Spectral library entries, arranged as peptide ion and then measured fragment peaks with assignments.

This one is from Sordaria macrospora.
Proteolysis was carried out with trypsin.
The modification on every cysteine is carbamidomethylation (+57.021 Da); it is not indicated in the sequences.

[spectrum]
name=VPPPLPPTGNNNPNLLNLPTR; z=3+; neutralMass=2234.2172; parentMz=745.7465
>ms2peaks
167.081 / 3%
169.133 / 19% a2
171.113 / 1%
175.119 / 6% y1
184.107 / 2% internal NP-28
195.076 / 3%
195.113 / 2% internal PP
197.128 / 19% b2
212.103 / 19% internal NP
228.135 / 1% internal NL
229.093 / 2% internal NN
233.165 / 1%
280.166 / 1%
292.092 / 2%
294.180 / 2% b3
308.196 / 7% internal PPL
325.186 / 8% internal PNL
341.214 / 1%
356.192 / 7% y3-17
373.219 / 33% y3
377.253 / 4%
391.232 / 1% b4
393.250 / 4%
405.249 / 20% y7-17^2
467.224 / 2% internal PPTGN
476.321 / 5% a5
486.304 / 16% y4
504.317 / 29% b5
519.809 / 2%
535.283 / 1%
550.786 / 2%
559.805 / 2%
564.235 / 2%
580.277 / 1%
581.271 / 6% internal PPTGNN
598.295 / 2%
599.281 / 1%
600.345 / 50% y5
603.349 / 1% internal PPLPPT
633.264 / 3%
650.290 / 5%
661.256 / 2%
665.397 / 1% internal PNLLNL
678.279 / 10%
695.308 / 16%
713.428 / 52% y6
724.401 / 2%
774.411 / 1%
793.347 / 1%
826.514 / 32% y7
856.488 / 3% b9
858.451 / 1%
866.956 / 2%
887.473 / 1%
888.464 / 7%
889.443 / 3%
906.492 / 2%
907.480 / 1%
923.526 / 6% y8-17
940.566 / 22% y8
942.510 / 1%
951.517 / 8%
958.473 / 2%
969.474 / 1%
970.520 / 6%
985.480 / 15%
1002.497 / 11%
1003.514 / 10%
1012.047 / 4%
1020.582 / 20% y9-17
1037.609 / 100% y9
1082.507 / 2%
1084.569 / 10% b11
1099.543 / 4%
1101.583 / 2%
1107.619 / 1%
1152.646 / 2%
1171.625 / 2%
1181.589 / 6% b12-17
1198.611 / 18% b12
1199.628 / 20%
1200.605 / 1%
Estimated confidence: 0.99

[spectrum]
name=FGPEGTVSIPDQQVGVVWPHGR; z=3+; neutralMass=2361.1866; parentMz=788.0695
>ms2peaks
169.133 / 1%
173.128 / 2% internal TV-28
175.118 / 3% y1
196.747 / 3%
199.108 / 4% internal PE-28
201.123 / 2% internal TV
213.087 / 4% internal PD
227.102 / 9% internal PE
230.113 / 4%
232.140 / 6% y2
233.629 / 2% y4^2
256.165 / 1% internal VGV
257.123 / 3% internal QQ
284.124 / 8% internal GPE
301.790 / 2%
302.150 / 1% b3
313.151 / 1%
318.155 / 1% y5-17^2
323.134 / 1%
327.166 / 2%
341.145 / 19% internal PDQ
345.175 / 1% internal GTVS
358.171 / 10%
367.159 / 2%
369.197 / 4% y3
385.175 / 1%
403.193 / 2% a4
424.182 / 2%
431.189 / 3% b4
441.210 / 2%
449.222 / 2% y4-17
451.190 / 1%
452.179 / 6%
466.251 / 57% y4
469.204 / 25% internal PDQQ
484.239 / 2% internal PEGTV
488.211 / 2% b5
523.252 / 4%
540.276 / 1%
541.266 / 1%
549.268 / 1%
551.243 / 1%
553.248 / 2%
568.270 / 11% internal PDQQV
571.254 / 8% b6-18
582.288 / 1%
589.259 / 3% b6
608.260 / 1%
623.337 / 2%
625.294 / 5% internal PDQQVG
635.300 / 2% y5-17
642.312 / 1%
648.340 / 2%
652.328 / 47% y5
660.332 / 1% a7
666.345 / 4%
670.319 / 12% b7-18
684.354 / 2%
688.325 / 2% b7
724.362 / 7%
736.318 / 1%
738.381 / 4%
739.341 / 2%
741.372 / 1%
751.398 / 38% y6
753.356 / 7%
757.348 / 3% b8-18
768.382 / 1%
771.360 / 1%
807.407 / 1%
823.419 / 5%
850.466 / 11% y7
852.424 / 15%
870.439 / 17% b9-18
888.439 / 9% b9
890.462 / 1% y8-17
907.488 / 100% y8
909.479 / 2%
1006.557 / 36% y9
1134.606 / 6% y10
1146.617 / 2%
1229.569 / 1%
1262.627 / 1%
1356.617 / 2%
1377.697 / 2% y12
1457.713 / 2% y13-17
1474.757 / 24% y13
Estimated confidence: 0.99